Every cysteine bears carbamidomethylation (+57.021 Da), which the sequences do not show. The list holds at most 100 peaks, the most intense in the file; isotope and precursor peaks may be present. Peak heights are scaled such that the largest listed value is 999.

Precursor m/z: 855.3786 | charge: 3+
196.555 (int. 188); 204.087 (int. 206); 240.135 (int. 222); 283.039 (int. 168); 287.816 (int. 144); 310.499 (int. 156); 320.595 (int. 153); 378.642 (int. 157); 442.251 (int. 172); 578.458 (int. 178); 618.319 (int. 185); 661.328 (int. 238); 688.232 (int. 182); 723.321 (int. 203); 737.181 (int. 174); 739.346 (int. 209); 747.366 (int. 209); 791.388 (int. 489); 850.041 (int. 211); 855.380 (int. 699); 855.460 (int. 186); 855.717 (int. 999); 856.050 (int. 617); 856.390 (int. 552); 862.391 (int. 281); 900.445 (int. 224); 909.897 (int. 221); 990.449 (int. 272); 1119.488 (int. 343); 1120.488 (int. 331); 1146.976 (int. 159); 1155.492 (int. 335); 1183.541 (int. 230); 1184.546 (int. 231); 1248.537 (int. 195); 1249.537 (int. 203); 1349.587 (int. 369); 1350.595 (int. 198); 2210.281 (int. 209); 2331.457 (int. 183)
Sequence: KQEEAEGEADKTEEQDEEAGSVR
Assignment confidence: high
Lower-ranked matches: none close
Mods: none | Molecular formula: C101H162N30O48 | Bond coverage: 8 of 22 | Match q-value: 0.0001 | Protein's organism: Sparus aurata | Neutral mass: 2563.114 Da | Residues the ladder does not order: K1-D10, E18-R23
Peak assignments:
* 618.319 = y6
* 747.366 = y7
* 862.391 = y8
* 990.449 = y9
* 1119.488 = y10
* 1248.537 = y11
* 1349.587 = y12
* 739.346 = y13 2+
* 723.321 = b13 2+
* 240.135 = b2-NH3
* 855.380 = parent 3+
* 855.717 = parent 3+ isotope
* 856.050 = parent 3+ 2nd isotope
* 856.390 = parent 3+ 3rd isotope
* 1120.488 = y10 isotope
* 1249.537 = y11 isotope
* 1350.595 = y12 isotope

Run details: Sample origin: Sparus aurata. Recorded for this sample: material: liver; trial: overcrowding; time: 54 days. enzyme=trypsin. Measurements were performed with Q Exactive as the instrument.